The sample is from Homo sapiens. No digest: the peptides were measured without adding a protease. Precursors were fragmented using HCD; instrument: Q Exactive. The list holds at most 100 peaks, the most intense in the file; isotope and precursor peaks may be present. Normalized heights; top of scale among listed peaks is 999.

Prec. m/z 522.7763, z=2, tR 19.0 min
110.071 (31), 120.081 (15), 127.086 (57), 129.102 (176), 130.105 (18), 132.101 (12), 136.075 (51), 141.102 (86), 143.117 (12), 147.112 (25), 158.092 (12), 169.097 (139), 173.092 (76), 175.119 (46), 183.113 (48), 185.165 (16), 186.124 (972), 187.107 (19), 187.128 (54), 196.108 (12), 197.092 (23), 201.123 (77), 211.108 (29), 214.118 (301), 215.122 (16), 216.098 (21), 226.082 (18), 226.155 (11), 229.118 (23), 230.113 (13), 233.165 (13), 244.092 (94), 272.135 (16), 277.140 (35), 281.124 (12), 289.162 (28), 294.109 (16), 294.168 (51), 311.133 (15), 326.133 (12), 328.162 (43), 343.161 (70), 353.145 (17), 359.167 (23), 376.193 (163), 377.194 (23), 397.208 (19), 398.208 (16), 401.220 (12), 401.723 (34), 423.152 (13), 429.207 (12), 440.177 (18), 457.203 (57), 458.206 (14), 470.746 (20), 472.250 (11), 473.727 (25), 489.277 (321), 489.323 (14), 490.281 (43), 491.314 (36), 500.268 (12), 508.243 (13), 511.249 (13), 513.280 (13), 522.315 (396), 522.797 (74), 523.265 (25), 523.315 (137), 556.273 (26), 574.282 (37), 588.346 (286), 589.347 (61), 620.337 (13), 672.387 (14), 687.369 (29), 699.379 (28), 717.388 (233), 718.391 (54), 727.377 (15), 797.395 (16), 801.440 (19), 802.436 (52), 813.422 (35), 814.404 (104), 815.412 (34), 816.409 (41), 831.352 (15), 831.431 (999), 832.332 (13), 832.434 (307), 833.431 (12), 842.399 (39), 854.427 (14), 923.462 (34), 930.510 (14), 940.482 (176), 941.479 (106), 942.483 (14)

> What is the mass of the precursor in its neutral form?
Evaluating 2 × (m/z − 1.00728) gives 1043.538 Da.

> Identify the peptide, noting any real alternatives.
NVNEVISNR (very high, 99%)

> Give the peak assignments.
y1-17 = 158.092, y1 = 175.119, int. IS-18 = 183.113, a2 = 186.124, a2 13C = 187.128, b2-18 = 196.108, b2-17 = 197.092, int. IS = 201.123, int. EV-18 = 211.108, b2 = 214.118, b2 13C = 215.122, int. NE-28 = 216.098, int. NE-18 = 226.082, int. EV = 229.118, int. NE = 244.092, y2-17 = 272.135, y2 = 289.162, b3-17 = 311.133, b3 = 328.162, int. VNE = 343.161, y3-17 = 359.167, y3 = 376.193, y3 13C = 377.194, a4 = 429.207, b4-17 = 440.177, b4 = 457.203, b4 13C = 458.206, y4-17 = 472.250, y4 = 489.277, y4 13C = 490.281, b5 = 556.273, y5 = 588.346, y5 13C = 589.347, y6-18 = 699.379, y6 = 717.388, y6 13C = 718.391, y7-18 = 813.422, y7-17 = 814.404, y7-17 13C = 815.412, y7 = 831.431, y7 13C = 832.434, y7 13C2 = 833.431

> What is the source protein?
Fumarate hydratase, mitochondrial (FH, P07954), residues 152 to 160.

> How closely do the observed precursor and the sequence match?
The calculated value is m/z 522.7753, and the resulting error is +2.0 ppm.

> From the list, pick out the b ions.
b2, b3, b4 and b5.